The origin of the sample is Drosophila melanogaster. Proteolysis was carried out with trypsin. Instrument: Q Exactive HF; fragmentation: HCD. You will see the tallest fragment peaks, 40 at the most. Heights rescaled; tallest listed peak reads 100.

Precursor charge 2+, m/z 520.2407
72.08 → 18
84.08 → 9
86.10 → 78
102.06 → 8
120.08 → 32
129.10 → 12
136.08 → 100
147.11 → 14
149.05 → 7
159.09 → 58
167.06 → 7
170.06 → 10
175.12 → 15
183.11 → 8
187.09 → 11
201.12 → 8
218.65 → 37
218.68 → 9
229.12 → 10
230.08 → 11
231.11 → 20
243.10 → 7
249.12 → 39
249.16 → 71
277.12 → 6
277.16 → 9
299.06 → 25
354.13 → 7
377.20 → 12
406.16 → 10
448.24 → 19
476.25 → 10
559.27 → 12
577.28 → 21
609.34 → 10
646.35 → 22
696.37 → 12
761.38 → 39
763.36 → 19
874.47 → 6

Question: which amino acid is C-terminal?
Lysine, i.e. K.

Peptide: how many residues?
A total of 8 residues.

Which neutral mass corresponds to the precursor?
1038.467 Da, obtained as 2 × (m/z − 1.00728).

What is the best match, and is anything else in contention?
EFWEATEK (0.99)

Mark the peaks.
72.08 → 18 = ?
84.08 → 9 = immonium K-17
86.10 → 78 = ?
102.06 → 8 = a_1
120.08 → 32 = immonium F
129.10 → 12 = y_1-18
136.08 → 100 = ?
147.11 → 14 = y_1
149.05 → 7 = ?
159.09 → 58 = immonium W
167.06 → 7 = ?
170.06 → 10 = ?
175.12 → 15 = ?
183.11 → 8 = ?
187.09 → 11 = ?
201.12 → 8 = ?
218.65 → 37 = ?
218.68 → 9 = ?
229.12 → 10 = ?
230.08 → 11 = ?
231.11 → 20 = ?
243.10 → 7 = ?
249.12 → 39 = a_2
249.16 → 71 = ?
277.12 → 6 = b_2
277.16 → 9 = ?
299.06 → 25 = ?
354.13 → 7 = ?
377.20 → 12 = y_3
406.16 → 10 = ?
448.24 → 19 = y_4
476.25 → 10 = ?
559.27 → 12 = y_5-18
577.28 → 21 = y_5
609.34 → 10 = ?
646.35 → 22 = ?
696.37 → 12 = ?
761.38 → 39 = ?
763.36 → 19 = y_6
874.47 → 6 = ?

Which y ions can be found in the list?
y1, y3, y4, y5 and y6.

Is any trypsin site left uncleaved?
There are none.

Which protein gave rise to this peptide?
Eukaryotic translation initiation factor 3 subunit A (eIF3a, Q9VN25), residues 726 to 733.